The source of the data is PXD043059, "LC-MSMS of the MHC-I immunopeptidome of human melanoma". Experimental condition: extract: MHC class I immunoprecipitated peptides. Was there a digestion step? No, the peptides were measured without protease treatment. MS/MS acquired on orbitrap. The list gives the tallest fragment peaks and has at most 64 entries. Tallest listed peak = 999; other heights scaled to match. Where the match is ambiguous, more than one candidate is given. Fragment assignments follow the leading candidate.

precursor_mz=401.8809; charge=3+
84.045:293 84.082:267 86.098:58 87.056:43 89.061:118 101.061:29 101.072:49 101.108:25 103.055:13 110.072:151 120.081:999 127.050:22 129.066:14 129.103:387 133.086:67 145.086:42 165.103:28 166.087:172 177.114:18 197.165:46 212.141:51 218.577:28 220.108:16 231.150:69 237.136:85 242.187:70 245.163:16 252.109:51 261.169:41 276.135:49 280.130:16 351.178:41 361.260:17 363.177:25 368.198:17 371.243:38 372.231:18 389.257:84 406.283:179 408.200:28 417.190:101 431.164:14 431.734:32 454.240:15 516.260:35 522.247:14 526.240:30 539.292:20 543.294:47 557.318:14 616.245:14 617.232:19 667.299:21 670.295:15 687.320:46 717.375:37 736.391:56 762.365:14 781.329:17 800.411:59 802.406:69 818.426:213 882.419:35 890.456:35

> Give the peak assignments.
  166.087 y1+ +F
  280.130 y2+ +N
  417.190 y3+ +H
  516.260 y4+ +V
  687.320 y6+ +GN
  408.200 y7++ +Q
  242.187 b2+ +KI
  389.257 b3+ +F
  670.295 y6-NH3+
  371.243 b3-H2O+
  372.231 b3-NH3+
  557.318 b5-NH3+
  454.240 b8-NH3++
  101.108 a1+
  361.260 a3+
  351.178 int NVH
  84.045 Q-NH3 immonium
  84.082 K-NH3 immonium
  86.098 L/I immonium
  87.056 N immonium
  101.072 Q immonium
  110.072 H immonium
  120.081 F immonium

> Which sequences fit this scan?
1. KIFQGNVHNF (99%)

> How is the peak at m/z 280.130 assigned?
The signal at m/z 280.130 corresponds to y2+, namely the last 2 residues (NF), charge 1+.